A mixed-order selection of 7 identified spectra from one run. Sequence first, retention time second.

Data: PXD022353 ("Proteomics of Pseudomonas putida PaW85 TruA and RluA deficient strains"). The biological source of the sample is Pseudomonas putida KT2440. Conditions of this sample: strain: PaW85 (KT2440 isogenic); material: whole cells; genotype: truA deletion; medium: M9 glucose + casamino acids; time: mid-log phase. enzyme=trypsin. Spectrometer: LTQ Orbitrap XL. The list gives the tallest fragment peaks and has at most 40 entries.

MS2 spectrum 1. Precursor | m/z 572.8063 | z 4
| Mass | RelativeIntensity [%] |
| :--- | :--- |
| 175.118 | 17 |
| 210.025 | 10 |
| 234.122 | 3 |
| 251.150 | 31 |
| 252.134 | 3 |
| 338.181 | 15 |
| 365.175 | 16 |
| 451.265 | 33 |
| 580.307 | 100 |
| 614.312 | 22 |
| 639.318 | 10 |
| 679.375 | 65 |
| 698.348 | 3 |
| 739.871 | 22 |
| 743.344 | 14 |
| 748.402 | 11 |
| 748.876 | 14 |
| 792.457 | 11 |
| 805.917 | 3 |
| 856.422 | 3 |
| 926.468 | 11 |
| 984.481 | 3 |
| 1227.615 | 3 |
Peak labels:
- 175.12: y1
- 251.15: b2
- 338.18: y2
- 451.27: y3
- 580.31: y4
- 614.31: b11++
- 679.38: y5
- 698.35: b13++
- 739.87: b14-H2O++
- 743.34: b7
- 748.88: b14++
- 792.46: y6
- 856.42: b8
- 984.48: b9
- 1227.62: b11
Best candidate: LHGSQGYLQKDPATLVELYR
Conf.: confident, 99%
Other contenders: nothing close
Elution time: 150.4 minutes

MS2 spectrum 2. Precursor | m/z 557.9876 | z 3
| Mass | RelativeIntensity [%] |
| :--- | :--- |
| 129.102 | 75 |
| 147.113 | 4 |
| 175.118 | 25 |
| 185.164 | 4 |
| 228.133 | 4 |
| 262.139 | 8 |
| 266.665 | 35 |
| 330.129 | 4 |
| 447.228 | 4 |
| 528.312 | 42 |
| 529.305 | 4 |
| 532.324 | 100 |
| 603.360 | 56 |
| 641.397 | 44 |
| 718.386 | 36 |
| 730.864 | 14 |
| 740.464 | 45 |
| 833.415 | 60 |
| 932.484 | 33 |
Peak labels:
- 175.12: y1
- 266.67: y4++
- 330.13: internal-VDD
- 528.31: b5
- 532.32: y4
- 603.36: y5
- 641.40: b6
- 718.39: y6
- 740.46: b7
- 833.42: y7
- 932.48: y8
Best candidate: SKVNVLVVDDAPFIR
Conf.: confident, 98%
Other contenders: nothing close
Elution time: 163.7 minutes

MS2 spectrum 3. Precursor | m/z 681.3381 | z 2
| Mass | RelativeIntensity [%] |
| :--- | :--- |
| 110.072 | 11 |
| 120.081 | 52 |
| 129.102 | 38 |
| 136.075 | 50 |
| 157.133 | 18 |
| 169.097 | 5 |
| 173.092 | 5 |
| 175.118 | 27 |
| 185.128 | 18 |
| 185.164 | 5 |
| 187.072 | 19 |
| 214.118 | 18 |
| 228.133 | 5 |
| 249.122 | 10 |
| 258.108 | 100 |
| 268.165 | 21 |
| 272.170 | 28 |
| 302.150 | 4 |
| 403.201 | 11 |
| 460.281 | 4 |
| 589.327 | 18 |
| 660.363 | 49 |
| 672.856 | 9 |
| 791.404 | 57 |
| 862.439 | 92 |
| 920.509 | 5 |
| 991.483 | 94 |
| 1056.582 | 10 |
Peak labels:
- 157.13: internal-AL-CO
- 173.09: internal-TA
- 175.12: y1
- 185.13: internal-AL
- 187.07: b2
- 258.11: b3
- 460.28: y4
- 589.33: y5
- 660.36: y6
- 791.40: y7
- 862.44: y8
- 991.48: y9
Best candidate: ADALEAMAEITAR
Conf.: confident, 99%
Other contenders: nothing close
Elution time: 181.7 minutes

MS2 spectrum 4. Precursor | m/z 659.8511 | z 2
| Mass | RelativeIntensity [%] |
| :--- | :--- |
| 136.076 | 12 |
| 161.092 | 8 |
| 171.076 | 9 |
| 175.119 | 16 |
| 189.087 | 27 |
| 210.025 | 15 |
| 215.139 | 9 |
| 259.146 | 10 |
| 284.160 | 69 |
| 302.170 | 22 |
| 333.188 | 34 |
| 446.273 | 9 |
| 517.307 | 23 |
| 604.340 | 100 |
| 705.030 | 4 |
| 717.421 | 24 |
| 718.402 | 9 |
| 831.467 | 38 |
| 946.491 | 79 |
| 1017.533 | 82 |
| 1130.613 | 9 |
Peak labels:
- 161.09: a2
- 171.08: b2-H2O
- 175.12: y1
- 189.09: b2
- 215.14: internal-TL
- 284.16: b3-H2O
- 302.17: b3
- 333.19: y3
- 446.27: y4
- 517.31: y5
- 604.34: y6
- 717.42: y7
- 831.47: y8
- 946.49: y9
- 1017.53: y10
- 1130.61: y11
Best candidate: STLADNLSAISAR
Conf.: confident, 99%
Other contenders: nothing close
Elution time: 139.4 minutes

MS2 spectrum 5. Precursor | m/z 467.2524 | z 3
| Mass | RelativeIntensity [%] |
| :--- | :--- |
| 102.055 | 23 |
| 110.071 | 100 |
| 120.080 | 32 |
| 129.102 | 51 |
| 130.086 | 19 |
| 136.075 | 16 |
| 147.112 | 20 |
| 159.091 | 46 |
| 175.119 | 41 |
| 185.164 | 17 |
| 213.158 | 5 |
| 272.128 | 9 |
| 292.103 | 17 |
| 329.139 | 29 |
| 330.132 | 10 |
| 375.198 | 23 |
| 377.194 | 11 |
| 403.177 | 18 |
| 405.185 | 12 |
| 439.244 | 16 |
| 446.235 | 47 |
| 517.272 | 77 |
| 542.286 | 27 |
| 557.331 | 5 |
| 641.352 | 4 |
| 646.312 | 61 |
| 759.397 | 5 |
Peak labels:
- 102.06: E immonium
- 175.12: y1
- 185.16: a2
- 213.16: b2
- 330.13: internal-EEA
- 375.20: y3
- 446.24: y4
- 517.27: y5
- 542.29: b5
- 641.35: b6
- 646.31: y6
- 759.40: y7
Best candidate: LVEEAVIEAAAER
Conf.: confident, 99%
Other contenders: nothing close
Elution time: 146.9 minutes

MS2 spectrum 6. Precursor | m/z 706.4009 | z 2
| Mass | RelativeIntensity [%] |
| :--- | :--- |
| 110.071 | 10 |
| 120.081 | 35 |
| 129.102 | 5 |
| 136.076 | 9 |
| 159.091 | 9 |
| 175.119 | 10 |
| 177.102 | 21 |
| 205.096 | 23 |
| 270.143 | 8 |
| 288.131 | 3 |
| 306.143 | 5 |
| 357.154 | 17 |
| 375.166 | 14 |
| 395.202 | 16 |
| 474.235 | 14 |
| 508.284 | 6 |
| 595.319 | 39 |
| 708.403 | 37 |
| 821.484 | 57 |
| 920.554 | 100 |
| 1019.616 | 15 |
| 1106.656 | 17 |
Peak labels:
- 120.08: F immonium
- 136.08: Y immonium
- 175.12: y1
- 177.10: a2
- 205.10: b2
- 288.13: b3-H2O
- 306.14: b3
- 375.17: b4-H2O
- 395.20: y3
- 474.24: b5-H2O
- 508.28: y4
- 595.32: y5
- 708.40: y6
- 821.48: y7
- 920.55: y8
- 1019.62: y9
- 1106.66: y10
Best candidate: GFTSVVILSLGYR
Conf.: probable, 95%
Other contenders: GFTSVVLLSLGYR - unlikely, 5%
I/L variants: identical fragment masses.
Elution time: 214.6 minutes

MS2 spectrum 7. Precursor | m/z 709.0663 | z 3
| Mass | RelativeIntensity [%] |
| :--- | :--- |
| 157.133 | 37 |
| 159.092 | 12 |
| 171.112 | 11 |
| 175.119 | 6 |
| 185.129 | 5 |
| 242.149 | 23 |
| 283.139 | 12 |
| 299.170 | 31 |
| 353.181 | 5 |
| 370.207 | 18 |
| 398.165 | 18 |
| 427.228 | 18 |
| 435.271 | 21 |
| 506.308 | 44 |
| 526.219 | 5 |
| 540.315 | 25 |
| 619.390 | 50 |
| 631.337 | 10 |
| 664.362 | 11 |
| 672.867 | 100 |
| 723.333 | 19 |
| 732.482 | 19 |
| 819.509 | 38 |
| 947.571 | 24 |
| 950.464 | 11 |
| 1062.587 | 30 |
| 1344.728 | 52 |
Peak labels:
- 157.13: internal-LA-CO
- 171.11: b2
- 175.12: y1
- 185.13: internal-LA
- 242.15: internal-LQ
- 283.14: internal-QPG
- 299.17: b3
- 353.18: b4-NH3
- 370.21: b4
- 398.17: internal-PGQD
- 427.23: b5
- 435.27: y3
- 506.31: y4
- 540.32: b6
- 619.39: y5
- 664.36: y12-NH3++
- 672.87: y12++
- 732.48: y6
- 819.51: y7
- 947.57: y8
- 1062.59: y9
- 1344.73: y12
Best candidate: AVQAGILQPGQDQSLLAFLR
Conf.: confident, 99%
Other contenders: nothing close
Elution time: 234.7 minutes